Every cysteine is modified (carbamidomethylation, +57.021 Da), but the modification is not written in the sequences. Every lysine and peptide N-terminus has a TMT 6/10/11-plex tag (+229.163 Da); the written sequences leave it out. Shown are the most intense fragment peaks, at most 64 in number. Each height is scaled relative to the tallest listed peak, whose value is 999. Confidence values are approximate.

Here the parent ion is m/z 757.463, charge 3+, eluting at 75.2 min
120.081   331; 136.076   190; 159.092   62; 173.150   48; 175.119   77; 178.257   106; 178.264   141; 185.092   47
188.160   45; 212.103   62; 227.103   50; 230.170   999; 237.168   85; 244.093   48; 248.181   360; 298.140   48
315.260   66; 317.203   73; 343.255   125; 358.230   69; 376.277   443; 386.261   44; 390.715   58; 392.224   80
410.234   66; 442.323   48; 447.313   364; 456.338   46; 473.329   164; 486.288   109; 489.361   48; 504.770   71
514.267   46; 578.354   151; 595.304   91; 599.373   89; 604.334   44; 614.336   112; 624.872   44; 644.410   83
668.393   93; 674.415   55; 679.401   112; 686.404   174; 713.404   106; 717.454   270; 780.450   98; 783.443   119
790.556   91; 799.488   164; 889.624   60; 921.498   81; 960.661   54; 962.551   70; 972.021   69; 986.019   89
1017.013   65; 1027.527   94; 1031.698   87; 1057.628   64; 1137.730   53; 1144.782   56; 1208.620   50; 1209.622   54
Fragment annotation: y1 +K (376.277), y3 +GK (790.556), y4 +V (889.624), y5 +A (960.661), y6 +A (1031.698), y7 +L (1144.782), b1 +S (317.203), b4 +PAE (614.336), b5 +V (713.404), b8 +AQD (1027.527), a2 (386.261), whole tag (230.170)
Best candidate: SPAEVAQDVLAAVGKK (99%)
Modifications: only the fixed ones
Molecular formula: C93[13C]12H179N22[15N]3O29
Explained intensity: 30%
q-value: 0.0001
Observed mass: 2269.367 Da

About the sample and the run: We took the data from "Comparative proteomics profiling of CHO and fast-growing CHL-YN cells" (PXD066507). The sample comes from Cricetulus griseus. The sample: tmt channels: CHO-K1-IgG cells, CHL-YN-IgG cells, lung tissue (triplicates); fraction: 24. Peptides were generated by digestion with trypsin. The fragmentation method was HCD, and the measurements were made on Orbitrap Fusion Lumos.